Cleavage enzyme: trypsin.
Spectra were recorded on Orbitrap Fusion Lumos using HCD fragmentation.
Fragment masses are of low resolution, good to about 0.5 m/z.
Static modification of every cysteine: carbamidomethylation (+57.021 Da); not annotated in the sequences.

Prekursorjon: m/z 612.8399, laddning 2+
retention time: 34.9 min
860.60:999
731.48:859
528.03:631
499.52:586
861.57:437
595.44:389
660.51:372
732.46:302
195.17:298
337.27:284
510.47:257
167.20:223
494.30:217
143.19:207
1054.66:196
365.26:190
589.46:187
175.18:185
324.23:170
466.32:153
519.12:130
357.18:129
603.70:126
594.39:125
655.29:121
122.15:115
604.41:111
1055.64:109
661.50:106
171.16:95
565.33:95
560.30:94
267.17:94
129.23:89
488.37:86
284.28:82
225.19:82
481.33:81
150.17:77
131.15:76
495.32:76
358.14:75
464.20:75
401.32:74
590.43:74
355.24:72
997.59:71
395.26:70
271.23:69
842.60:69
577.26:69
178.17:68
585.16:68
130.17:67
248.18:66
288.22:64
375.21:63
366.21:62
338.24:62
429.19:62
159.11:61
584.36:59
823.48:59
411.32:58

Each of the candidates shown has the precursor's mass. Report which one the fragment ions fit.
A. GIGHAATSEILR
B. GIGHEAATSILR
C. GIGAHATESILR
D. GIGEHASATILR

Selected: B, GIGHEAATSILR. Matching b and y ions: 12 for A, 18 for B, 12 for C and 15 for D.

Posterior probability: 99%
Fragment assignments: 175.18 = y1; 288.22 = y2; 401.32 = y3; 488.37 = y4; 589.46 = y5; 660.51 = y6; 731.48 = y7; 860.60 = y8; 997.59 = y9; 499.52 = y9^2+; 1054.66 = y10; 528.03 = y10^2+; 584.36 = y11^2+; 171.16 = b2; 365.26 = b4; 494.30 = b5; 565.33 = b6; 271.23 = y2-NH3; 842.60 = y8-H2O; 143.19 = a2; 337.27 = a4; 466.32 = a5; 366.21 = b4 iso1; 495.32 = b5 iso1; 590.43 = y5 iso1; 661.50 = y6 iso1; 732.46 = y7 iso1; 861.57 = y8 iso1; 1055.64 = y10 iso1